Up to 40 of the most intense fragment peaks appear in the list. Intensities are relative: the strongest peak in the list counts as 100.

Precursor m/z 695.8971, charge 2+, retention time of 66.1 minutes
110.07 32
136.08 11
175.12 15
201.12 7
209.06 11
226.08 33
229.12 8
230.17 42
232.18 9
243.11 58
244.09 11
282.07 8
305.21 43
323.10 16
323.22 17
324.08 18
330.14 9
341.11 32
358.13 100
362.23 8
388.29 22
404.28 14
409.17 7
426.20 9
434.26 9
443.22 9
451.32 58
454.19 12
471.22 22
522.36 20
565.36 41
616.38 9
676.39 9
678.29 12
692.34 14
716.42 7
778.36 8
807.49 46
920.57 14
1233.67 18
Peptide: NQDLILENK(+304.21)
Confidence in the match: firm
Runners-up: n/a
Molecular formula: C54[13C]7H104N14[15N]2O20; Precursor mass error: +0.6 ppm; Share of listed intensity explained: 59%; Bond coverage: 6 of 8; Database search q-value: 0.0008; Taxon: Mus musculus; Precursor neutral mass: 1389.780 Da; Order taken from the database: N1-Q2, L6-E7
Interpreted peaks: internal DL-CO at 201.12, b2-NH3 at 226.08, internal DL at 229.12, b2 at 243.11, internal QD at 244.09, intact tag at 305.21, b3-NH3 at 341.11, b3 at 358.13, a4 at 443.22, y1 at 451.32, b4-NH3 at 454.19, b4 at 471.22, y2 at 565.36, y3-H2O at 676.39, y4 at 807.49, y5 at 920.57

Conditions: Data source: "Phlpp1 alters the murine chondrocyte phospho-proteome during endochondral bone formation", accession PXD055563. Sample source (organism): Mus musculus. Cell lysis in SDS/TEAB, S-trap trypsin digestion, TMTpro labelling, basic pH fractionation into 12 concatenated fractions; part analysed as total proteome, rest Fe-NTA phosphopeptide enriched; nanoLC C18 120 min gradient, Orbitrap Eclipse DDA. Recorded for this sample: material: chondrocytes; extract: total protein (unenriched); fraction: 12. Proteins were proteolysed with trypsin.